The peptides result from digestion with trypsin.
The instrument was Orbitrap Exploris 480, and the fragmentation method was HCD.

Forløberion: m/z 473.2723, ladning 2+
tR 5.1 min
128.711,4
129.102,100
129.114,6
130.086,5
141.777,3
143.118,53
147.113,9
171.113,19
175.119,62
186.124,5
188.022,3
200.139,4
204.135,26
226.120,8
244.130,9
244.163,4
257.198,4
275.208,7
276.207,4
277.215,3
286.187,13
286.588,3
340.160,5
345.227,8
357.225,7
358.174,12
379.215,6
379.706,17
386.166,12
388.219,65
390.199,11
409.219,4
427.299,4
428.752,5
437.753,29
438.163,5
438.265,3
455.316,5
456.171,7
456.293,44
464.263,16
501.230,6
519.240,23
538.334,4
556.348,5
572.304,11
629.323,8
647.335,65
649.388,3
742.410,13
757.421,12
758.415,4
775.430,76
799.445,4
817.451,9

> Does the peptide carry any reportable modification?
No, nothing to report.

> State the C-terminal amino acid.
Lysine, K.

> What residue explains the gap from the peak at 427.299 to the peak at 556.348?
The interval measures 129.049 and matches glutamate (E), residue mass 129.043.

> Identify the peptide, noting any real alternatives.
AVKKEGEGK
Estimated probability: 0.99

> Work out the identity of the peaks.
y1-H2O = 129.102, y7 = 775.430, y6 = 647.335, y7²⁺ = 388.219, a2 = 143.118, y8²⁺ = 437.753, y2 = 204.135, y5 = 519.240, b2 = 171.113, y7-NH3²⁺ = 379.706, p-H2O²⁺ = 464.263, b7 = 742.410, y7-H2O = 757.421, y4 = 390.199, y1 = 147.113, y6-H2O = 629.323, y5-H2O = 501.230, y7-H2O²⁺ = 379.215, b5 = 556.348, y8-H2O²⁺ = 428.752, y1-NH3 = 130.086, y2-H2O = 186.124, internal KK = 257.198, b4 = 427.299, b5-H2O = 538.334

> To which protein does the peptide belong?
Metal dependent phosphohydrolase (Amuc_0264, B2UMF8), residues 541 to 549.

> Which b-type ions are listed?
b2, b4, b5 and b7.